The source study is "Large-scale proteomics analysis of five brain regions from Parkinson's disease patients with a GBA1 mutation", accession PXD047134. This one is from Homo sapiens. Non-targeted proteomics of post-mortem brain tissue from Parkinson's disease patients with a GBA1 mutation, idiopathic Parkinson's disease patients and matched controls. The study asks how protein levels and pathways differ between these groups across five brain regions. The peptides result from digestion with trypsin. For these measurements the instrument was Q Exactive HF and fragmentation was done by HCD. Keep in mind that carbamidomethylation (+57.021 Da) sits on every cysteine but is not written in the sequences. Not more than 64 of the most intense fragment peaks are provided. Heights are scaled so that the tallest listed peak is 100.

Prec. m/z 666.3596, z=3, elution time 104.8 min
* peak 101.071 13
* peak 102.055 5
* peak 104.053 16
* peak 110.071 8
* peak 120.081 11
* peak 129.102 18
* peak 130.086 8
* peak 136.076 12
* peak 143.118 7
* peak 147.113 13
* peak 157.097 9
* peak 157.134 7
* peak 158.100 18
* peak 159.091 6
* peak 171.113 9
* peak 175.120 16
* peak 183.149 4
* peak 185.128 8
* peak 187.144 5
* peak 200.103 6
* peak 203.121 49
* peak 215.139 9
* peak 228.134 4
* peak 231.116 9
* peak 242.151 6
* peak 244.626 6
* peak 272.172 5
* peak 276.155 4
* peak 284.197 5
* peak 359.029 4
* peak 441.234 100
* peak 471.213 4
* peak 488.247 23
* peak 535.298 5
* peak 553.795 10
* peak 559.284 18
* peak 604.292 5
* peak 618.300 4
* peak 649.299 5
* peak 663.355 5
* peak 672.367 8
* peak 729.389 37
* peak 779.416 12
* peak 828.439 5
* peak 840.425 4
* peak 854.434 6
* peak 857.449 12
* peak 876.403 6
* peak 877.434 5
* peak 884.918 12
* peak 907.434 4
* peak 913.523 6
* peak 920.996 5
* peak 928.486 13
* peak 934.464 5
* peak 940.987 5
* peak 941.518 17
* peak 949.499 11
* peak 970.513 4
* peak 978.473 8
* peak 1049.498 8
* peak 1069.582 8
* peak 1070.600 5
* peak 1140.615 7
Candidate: VGSSMRPLLQAQGLAPSER [99%]
Elemental formula: C84H145N27O27S
Calculated mass: 1996.0524 Da
Precursor error: +2.3 ppm
Intensity explained: 42%
Source protein: Protein bassoon (BSN, Q9UPA5)
Position in protein: 727-745
Order taken from the database: S3-R6, P7-L8, P16-E18
Marked peaks:
* peak 101.071 13 immonium Q
* peak 102.055 5 immonium E
* peak 104.053 16 immonium M
* peak 110.071 8 unknown
* peak 120.081 11 unknown
* peak 129.102 18 a2
* peak 130.086 8 unknown
* peak 136.076 12 unknown
* peak 143.118 7 unknown
* peak 147.113 13 unknown
* peak 157.097 9 b2
* peak 157.134 7 unknown
* peak 158.100 18 unknown
* peak 159.091 6 unknown
* peak 171.113 9 unknown
* peak 175.120 16 y1
* peak 183.149 4 unknown
* peak 185.128 8 unknown
* peak 187.144 5 unknown
* peak 200.103 6 unknown
* peak 203.121 49 unknown
* peak 215.139 9 unknown
* peak 228.134 4 unknown
* peak 231.116 9 unknown
* peak 242.151 6 int. GLA
* peak 244.626 6 y4 2+
* peak 272.172 5 unknown
* peak 276.155 4 unknown
* peak 284.197 5 unknown
* peak 359.029 4 unknown
* peak 441.234 100 unknown
* peak 471.213 4 y4-NH3
* peak 488.247 23 y4
* peak 535.298 5 b10 2+
* peak 553.795 10 unknown
* peak 559.284 18 y5
* peak 604.292 5 unknown
* peak 618.300 4 b6
* peak 649.299 5 unknown
* peak 663.355 5 b13 2+
* peak 672.367 8 y6
* peak 729.389 37 y7
* peak 779.416 12 unknown
* peak 828.439 5 b8
* peak 840.425 4 y8-NH3
* peak 854.434 6 unknown
* peak 857.449 12 y8
* peak 876.403 6 unknown
* peak 877.434 5 unknown
* peak 884.918 12 unknown
* peak 907.434 4 unknown
* peak 913.523 6 a9
* peak 920.996 5 y17 2+
* peak 928.486 13 y9
* peak 934.464 5 unknown
* peak 940.987 5 y18-NH3 2+
* peak 941.518 17 b9
* peak 949.499 11 y18 2+
* peak 970.513 4 unknown
* peak 978.473 8 unknown
* peak 1049.498 8 unknown
* peak 1069.582 8 b10
* peak 1070.600 5 unknown
* peak 1140.615 7 b11